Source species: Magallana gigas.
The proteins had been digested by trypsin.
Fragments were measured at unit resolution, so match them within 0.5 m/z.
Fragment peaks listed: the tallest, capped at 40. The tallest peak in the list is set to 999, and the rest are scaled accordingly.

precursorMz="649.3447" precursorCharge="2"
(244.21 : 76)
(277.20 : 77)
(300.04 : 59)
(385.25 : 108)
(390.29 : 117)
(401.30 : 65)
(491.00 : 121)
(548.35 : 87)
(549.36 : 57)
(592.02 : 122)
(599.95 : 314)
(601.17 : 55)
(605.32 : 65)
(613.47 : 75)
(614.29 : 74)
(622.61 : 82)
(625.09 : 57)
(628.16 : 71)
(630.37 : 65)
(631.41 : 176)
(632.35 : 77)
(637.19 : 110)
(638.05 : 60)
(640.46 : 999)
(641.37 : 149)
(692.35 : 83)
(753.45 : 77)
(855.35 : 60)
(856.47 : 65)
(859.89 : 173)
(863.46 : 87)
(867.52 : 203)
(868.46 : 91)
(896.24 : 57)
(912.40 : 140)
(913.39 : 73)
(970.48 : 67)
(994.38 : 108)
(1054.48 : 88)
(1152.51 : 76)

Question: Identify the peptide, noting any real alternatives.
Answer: DSDINITHAALK [0.90]

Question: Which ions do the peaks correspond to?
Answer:
867.52: y8
592.02: y11++
491.00: y9++
385.25: y4-NH3
868.46: y8 iso1
548.35: y10++
753.45: y7
630.37: a6
300.04: b3-H2O
896.24: b8

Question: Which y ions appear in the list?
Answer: y7, y8, y9, y10 and y11.